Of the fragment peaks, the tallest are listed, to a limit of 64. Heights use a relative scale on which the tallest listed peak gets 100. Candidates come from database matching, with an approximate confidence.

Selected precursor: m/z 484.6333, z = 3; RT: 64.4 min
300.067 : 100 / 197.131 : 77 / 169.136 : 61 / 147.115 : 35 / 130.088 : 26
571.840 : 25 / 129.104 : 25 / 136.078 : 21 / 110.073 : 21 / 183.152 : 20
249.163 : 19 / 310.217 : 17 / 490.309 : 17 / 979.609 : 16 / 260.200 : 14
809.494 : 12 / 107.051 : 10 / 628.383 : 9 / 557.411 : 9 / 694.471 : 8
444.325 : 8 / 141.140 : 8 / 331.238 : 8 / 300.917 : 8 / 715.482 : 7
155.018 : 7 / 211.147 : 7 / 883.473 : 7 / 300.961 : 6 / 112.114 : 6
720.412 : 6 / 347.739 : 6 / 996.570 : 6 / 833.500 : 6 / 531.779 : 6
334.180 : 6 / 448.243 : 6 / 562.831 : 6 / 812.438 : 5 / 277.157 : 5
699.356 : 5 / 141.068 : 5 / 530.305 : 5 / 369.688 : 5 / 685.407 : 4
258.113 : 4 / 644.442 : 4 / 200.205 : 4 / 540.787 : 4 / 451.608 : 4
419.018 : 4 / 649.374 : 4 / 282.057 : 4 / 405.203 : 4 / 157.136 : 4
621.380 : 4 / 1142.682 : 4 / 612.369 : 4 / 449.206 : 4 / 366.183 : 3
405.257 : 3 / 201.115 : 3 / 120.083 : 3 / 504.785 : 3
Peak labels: immonium H = 110.073 | y1-H2O = 129.104 | y1-NH3 = 130.088 | immonium Y = 136.078 | y1 = 147.115 | a2 = 169.136 | b2 = 197.131 | internal-LY-CO = 249.163 | y2 = 260.200 | internal-LY = 277.157 | b3 = 310.217 | y3 = 331.238 | internal-LYG = 334.180 | y6++ = 347.739 | internal-IDH = 366.183 | y7++ = 405.257 | y4 = 444.325 | b8++ = 448.243 | internal-YGID = 449.206 | y9++ = 490.309 | b9++ = 504.785 | b5 = 530.305 | y5 = 557.411 | y10-H2O++ = 562.831 | y10++ = 571.840 | y11++ = 628.383 | y6 = 694.471 | y7 = 809.494 | y9 = 979.609 | y10 = 1142.682
Putative IDs:
1. (+26.02)-VALYGIDHLIALK - fairly high
Mods: an acetaldehyde adduct on the N-terminus
Calculated mass: 1450.8548 Da
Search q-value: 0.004
Precursor neutral mass: 1450.878 Da
Residues the ladder does not order: V1-A2

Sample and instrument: Recorded for this sample: material: bacterial cells; medium: meat simulation medium; time: exponential growth phase. Protein cleavage by trypsin. Peptides were fragmented with HCD and the spectra were recorded on Q Exactive HF-X.